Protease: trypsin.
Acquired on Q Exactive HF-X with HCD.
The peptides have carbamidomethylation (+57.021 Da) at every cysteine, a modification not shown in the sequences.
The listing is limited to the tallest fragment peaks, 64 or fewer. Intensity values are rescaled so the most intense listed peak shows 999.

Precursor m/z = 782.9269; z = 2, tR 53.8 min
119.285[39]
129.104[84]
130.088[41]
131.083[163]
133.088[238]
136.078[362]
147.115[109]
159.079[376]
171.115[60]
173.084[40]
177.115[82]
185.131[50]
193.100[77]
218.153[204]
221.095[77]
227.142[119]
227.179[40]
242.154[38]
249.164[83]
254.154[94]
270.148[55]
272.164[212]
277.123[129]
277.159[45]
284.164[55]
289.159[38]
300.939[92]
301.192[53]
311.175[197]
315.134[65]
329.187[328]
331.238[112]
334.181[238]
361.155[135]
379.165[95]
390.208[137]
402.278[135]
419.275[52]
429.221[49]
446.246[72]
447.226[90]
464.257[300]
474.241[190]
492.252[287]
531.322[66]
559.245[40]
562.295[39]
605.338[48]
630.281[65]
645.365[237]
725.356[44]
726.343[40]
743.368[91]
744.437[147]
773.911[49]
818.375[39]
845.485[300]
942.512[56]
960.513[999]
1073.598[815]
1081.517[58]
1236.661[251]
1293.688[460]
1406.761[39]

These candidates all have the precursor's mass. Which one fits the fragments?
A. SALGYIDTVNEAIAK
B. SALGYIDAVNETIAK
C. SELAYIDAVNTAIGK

Choice A, SALGYIDTVNEAIAK. The matched b and y ions number 18 for A, 14 for B and 1 for C.

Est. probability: 99%
What each peak is: y1-H2O 129.104, y1-NH3 130.088, a2 131.083, Imm-Y 136.078, y1 147.115, b2 159.079, LG internal 171.115, AL internal 185.131, GY-CO internal 193.100, y2 218.153, GY internal 221.095, ALG internal 242.154, YI-CO internal 249.164, b3-H2O 254.154, b3 272.164, YI internal 277.159, a4 301.192, b4-H2O 311.175, NEA internal 315.134, b4 329.187, y3 331.238, LGY internal 334.181, y4 402.278, a5 464.257, b5-H2O 474.241, b5 492.252, y5 531.322, b6 605.338, y6 645.365, y7 744.437, y8 845.485, y9 960.513, y10 1073.598, y11 1236.661, y12 1293.688, y13 1406.761